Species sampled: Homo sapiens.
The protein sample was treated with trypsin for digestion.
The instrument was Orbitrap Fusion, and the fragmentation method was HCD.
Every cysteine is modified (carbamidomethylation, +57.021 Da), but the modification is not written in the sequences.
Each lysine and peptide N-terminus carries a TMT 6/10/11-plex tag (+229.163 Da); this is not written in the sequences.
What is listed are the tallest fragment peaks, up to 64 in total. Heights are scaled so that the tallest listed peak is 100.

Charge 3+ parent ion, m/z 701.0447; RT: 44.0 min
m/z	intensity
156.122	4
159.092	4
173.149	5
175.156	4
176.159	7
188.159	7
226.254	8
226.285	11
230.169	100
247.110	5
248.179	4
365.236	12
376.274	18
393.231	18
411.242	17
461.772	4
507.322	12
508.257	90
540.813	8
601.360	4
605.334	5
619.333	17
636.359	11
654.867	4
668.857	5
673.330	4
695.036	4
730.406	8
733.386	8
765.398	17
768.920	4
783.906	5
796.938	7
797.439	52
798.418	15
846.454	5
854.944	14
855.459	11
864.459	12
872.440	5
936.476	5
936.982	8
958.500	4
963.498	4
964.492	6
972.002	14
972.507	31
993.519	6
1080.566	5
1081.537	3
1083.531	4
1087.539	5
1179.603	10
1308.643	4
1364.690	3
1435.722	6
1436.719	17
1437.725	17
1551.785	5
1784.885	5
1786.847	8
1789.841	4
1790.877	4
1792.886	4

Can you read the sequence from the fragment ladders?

The precursor m/z of 701.0447 at charge 3+ translates to a neutral mass of 2100.112 Da.

We read the y series from the C-terminus, starting from water plus a proton (19.018):
y1 376.274: +357.256 = K(+229.16)
y2 507.322: +131.048 = M
y3 636.359: +129.037 = E
y4 765.398: +129.039 = E
y5 864.459: +99.061 = V
y6 993.519: +129.060 = E
y7 1179.603: +186.084 = W
Gap from the last y ion to MH+: 921.52 = a gap, left open

b-ion ladder, read starting at the N-terminus, from a single proton (1.007):
b1 393.231: +392.224 = Y with the terminal +229.16
b2 508.257: +115.026 = D

Between the cleavages of b 508.257 and y 1179.603, by the precursor mass: 414.27 = maybe G + K(+229.16); order not shown

So far the sequence reads YD(414.27 Da)WEVEEMK, with masses in place of the unread parts.

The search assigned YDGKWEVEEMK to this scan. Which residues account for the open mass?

414.27 Da is GK(+229.16), whose residues add up to 414.279.
Total: 2100.117 Da calculated, 2100.112 Da from the precursor.

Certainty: confident
Peak annotations: 376.274 (y1), 507.322 (y2), 636.359 (y3), 765.398 (y4), 864.459 (y5), 993.519 (y6), 1179.603 (y7), 768.920 (y8²⁺), 797.439 (y9²⁺), 854.944 (y10²⁺), 393.231 (b1), 508.257 (b2), 461.772 (b4²⁺), 619.333 (b6²⁺), 668.857 (b7²⁺), 733.386 (b8²⁺), 846.454 (y5-H2O), 365.236 (a1), 695.036 (precursor-H2O³⁺), 601.360 (int. GKW), 730.406 (int. GKWE), 159.092 (imm(W)), 230.169 (intact tag)